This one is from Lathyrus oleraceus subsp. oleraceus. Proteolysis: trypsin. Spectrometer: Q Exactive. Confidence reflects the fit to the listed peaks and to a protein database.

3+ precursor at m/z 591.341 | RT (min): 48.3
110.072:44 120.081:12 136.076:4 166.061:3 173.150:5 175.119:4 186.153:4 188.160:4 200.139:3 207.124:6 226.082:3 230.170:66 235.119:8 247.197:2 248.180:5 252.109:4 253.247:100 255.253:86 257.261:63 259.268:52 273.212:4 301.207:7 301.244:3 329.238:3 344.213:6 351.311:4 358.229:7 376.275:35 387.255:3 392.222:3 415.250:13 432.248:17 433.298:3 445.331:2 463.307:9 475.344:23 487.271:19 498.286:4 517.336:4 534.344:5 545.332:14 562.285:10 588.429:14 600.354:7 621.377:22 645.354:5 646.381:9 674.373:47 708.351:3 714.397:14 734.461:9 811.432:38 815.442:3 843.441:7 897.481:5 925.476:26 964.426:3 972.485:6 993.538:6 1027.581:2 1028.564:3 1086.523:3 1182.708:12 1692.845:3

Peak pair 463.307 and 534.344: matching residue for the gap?
The gap comes to 71.037. The residue that fits is alanine (A), residue mass 71.037.

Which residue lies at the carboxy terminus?
K, lysine.

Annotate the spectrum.
376.275 (y1) | 463.307 (y2) | 534.344 (y3) | 621.377 (y4) | 734.461 (y5) | 301.207 (b1) | 432.248 (b2) | 545.332 (b3) | 674.373 (b4) | 811.432 (b5) | 925.476 (b6) | 273.212 (a1) | 517.336 (a3) | 646.381 (a4) | 897.481 (a6) | 110.072 (immonium H) | 230.170 (whole tag)

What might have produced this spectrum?
(+229.16)-AMIEHNLLSASK(+229.16) 0.99

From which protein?
COP9 signalosome complex subunit 4 (KIW84_074812, A0A9D4VTR6, Pisum sativum), residues 302 to 313.

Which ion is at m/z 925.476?
At m/z 925.476: b6, corresponding to the first 6 residues (AMIEHN), charge 1+.